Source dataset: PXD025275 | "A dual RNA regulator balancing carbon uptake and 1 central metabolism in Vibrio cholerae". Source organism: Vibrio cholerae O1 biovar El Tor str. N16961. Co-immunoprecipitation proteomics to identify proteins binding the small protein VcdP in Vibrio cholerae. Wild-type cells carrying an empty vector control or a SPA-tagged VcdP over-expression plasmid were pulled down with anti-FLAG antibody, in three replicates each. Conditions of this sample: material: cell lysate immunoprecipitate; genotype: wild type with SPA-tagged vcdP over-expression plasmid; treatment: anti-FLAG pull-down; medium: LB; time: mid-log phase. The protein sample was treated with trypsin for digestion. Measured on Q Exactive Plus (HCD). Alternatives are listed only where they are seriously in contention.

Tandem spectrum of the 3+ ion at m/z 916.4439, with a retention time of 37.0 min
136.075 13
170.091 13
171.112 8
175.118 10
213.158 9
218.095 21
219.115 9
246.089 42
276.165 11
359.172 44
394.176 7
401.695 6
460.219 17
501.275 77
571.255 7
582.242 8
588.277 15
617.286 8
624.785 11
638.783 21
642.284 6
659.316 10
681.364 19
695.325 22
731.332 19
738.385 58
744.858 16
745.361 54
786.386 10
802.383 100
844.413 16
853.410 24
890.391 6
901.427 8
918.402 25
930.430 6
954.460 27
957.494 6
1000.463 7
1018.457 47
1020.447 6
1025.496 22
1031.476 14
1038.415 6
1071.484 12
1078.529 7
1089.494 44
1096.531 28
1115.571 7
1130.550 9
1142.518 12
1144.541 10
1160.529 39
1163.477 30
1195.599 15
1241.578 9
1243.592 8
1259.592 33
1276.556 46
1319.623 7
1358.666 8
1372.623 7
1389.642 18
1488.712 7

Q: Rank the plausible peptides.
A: NMITGAAQM(+15.99)DGGILVVAATDGPM(+15.99)PQTR - confident

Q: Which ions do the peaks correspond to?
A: 802.383 (y7), 501.275 (y4), 738.385 (y7-CH4SO), 745.361 (y6), 1018.457 (y9), 1276.556 (b13), 359.172 (b3), 1089.494 (y10), 246.089 (b2), 1160.529 (y11), 1259.592 (y12), 1163.477 (b12), 1096.531 (y11-CH4SO), 954.460 (y9-CH4SO), 853.410 (y8-CH4SO), 1025.496 (y10-CH4SO), 218.095 (a2), 681.364 (y6-CH4SO), 1389.642 (b14), 460.219 (b4), 588.277 (b6), 1195.599 (y12-CH4SO), 1071.484 (y10-H2O), 1142.518 (y11-H2O), 276.165 (y2), 1144.541 (y23++), 175.118 (y1), 659.316 (b7), 1241.578 (y12-H2O), 213.158 (int LV), 1358.666 (y13), 171.112 (int GI), 571.255 (b6-NH3), 1488.712 (b15), 1372.623 (b14-NH3), 642.284 (b7-NH3), 401.695 (y7++)

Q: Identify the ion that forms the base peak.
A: The peak at m/z 802.383 is the ion y7, which here means the last 7 residues (GPMPQTR), charge 1+.

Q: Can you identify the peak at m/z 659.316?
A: Peak m/z 659.316 -> b7: the first 7 residues (NMITGAA), charge 1+.

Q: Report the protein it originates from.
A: Elongation factor Tu-B (tufB, Q9KUZ6), residues 91 to 117.

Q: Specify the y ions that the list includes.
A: y1, y2, y4, y6, y7, y9, y10, y11, y12, y13 and y23.